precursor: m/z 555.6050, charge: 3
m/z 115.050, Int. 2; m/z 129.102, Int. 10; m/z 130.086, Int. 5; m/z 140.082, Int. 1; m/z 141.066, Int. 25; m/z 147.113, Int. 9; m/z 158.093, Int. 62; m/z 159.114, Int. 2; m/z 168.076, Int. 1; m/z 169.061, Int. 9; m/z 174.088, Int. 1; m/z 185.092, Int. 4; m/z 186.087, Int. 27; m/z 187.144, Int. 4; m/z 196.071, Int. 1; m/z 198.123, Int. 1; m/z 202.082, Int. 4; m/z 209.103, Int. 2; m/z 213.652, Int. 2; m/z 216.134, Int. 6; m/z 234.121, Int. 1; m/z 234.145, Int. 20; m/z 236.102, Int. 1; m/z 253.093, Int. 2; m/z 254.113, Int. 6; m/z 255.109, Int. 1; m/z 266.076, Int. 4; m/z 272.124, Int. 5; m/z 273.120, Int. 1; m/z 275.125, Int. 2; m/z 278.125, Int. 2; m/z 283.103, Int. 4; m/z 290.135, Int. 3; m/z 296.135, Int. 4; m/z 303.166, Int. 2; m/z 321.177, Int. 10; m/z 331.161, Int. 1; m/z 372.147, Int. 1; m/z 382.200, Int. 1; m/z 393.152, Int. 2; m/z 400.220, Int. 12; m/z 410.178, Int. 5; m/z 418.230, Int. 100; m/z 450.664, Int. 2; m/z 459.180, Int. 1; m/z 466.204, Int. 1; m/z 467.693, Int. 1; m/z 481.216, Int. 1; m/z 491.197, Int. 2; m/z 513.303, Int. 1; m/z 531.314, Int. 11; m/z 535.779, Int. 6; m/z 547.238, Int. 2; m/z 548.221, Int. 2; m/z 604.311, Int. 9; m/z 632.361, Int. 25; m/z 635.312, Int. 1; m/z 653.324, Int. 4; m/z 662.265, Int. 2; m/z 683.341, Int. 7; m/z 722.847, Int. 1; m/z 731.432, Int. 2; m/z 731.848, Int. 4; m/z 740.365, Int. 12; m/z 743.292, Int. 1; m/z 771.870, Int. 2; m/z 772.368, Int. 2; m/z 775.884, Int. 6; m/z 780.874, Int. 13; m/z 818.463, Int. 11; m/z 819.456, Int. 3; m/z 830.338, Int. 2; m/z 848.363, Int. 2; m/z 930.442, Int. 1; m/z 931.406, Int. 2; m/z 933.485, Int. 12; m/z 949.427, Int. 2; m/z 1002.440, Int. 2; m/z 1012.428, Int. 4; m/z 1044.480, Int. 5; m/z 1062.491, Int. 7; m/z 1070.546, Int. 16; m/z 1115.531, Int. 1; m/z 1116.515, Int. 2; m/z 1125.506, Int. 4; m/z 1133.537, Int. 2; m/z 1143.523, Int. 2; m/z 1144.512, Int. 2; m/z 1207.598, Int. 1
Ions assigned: y1-H2O 129.102, y1-NH3 130.086, y1 147.113, a2 158.093, b2-H2O 168.076, b2-NH3 169.061, internal-NS-CO 174.088, internal-PS 185.092, b2 186.087, internal-NS 202.082, internal-AH 209.103, y2-H2O 216.134, y2 234.145, internal-HD 253.093, internal-PSS-H2O 254.113, internal-ANS-H2O 255.109, internal-PSS 272.124, internal-ANS 273.120, internal-HH 275.125, internal-SAH-H2O 278.125, b3-NH3 283.103, internal-SAH 296.135, y3-H2O 303.166, y3 321.177, y4-H2O 400.220, internal-NSAH 410.178, y4 418.230, b9-NH3(2+) 459.180, b9(2+) 467.693, y5-H2O 513.303, y5 531.314, y10(2+) 535.779, y11(2+) 604.311, y6 632.361, y13(2+) 683.341, y7 731.432, y14-NH3(2+) 731.848, y14(2+) 740.365, y15(2+) 775.884, y8 818.463, y9 933.485, y10 1070.546, y11 1207.598
Top hit: NANSAHHDSVTLPSSK - secure, 99%
Modifications: none
Formula: C68H109N23O26
Precursor error: +1.1 ppm
Share of listed intensity explained: 77%
Source protein: Small ribosomal subunit protein uS8 (rpsH, A0A4Y4B6G3)
Location: 16-31
Measured neutral mass: 1663.793 Da
Order not fixed by the main ion series: S4-A5

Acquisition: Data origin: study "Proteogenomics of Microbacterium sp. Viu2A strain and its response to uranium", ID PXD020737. The sample comes from Microbacterium sp. Sample conditions: strain: Viu2A. Protein cleavage by trypsin. Instrument of acquisition: Q Exactive HF.